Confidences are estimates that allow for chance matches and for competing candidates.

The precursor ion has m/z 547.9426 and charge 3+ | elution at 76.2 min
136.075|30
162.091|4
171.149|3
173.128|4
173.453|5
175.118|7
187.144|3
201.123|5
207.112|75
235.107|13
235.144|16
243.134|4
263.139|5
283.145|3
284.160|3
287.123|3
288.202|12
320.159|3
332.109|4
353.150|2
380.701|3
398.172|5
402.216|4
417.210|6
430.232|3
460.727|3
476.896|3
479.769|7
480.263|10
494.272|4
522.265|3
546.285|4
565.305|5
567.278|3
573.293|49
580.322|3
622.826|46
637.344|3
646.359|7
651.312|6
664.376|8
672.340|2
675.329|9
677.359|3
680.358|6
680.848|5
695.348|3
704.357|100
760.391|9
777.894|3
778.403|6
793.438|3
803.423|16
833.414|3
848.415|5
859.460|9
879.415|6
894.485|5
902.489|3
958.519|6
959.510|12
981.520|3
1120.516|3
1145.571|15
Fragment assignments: y1+ +R (175.12); y2+ +I (288.20); y4+ +EE (546.29); y5+ +E (675.33); y6+ +K (803.42); y6++ (402.22); y7+ +V (902.49); y8+ +G (959.51); y8++ (480.26); y10+ +GE (1145.57); y10++ (573.29); y11++ +V (622.83); y12++ +Y (704.36); y13++ +F (777.89); b2+ +SF (235.11); b3+ +Y (398.17); y12-H2O++ (695.35); a2+ (207.11); internal YV-CO (235.14); internal EI (243.13); internal YV (263.14); internal YVG (320.16); imm(Y) (136.08)
ID: SFYVGEGVKEEEIR
Confidence: 0.99
Chemical formula: C73H112N18O25
Calculated mass: 1640.8046 Da
Precursor mass error: +0.8 ppm
Explained intensity: 71%
Backbone bonds with an ion: 11 of 13
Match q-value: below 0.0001
From protein: Hsp20/alpha crystallin family protein (CLOSTASPAR_06244, C0DAE1)
Protein positions: 95-108
Neutral mass: 1640.806 Da
Order not fixed by the main ion series: G5-E6

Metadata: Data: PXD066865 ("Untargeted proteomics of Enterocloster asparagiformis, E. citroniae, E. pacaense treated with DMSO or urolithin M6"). Recorded for this sample: material: cell lysate; treatment: vehicle (DMSO); time: 4 h. Proteins were proteolysed with trypsin. Spectra were acquired on Orbitrap Fusion.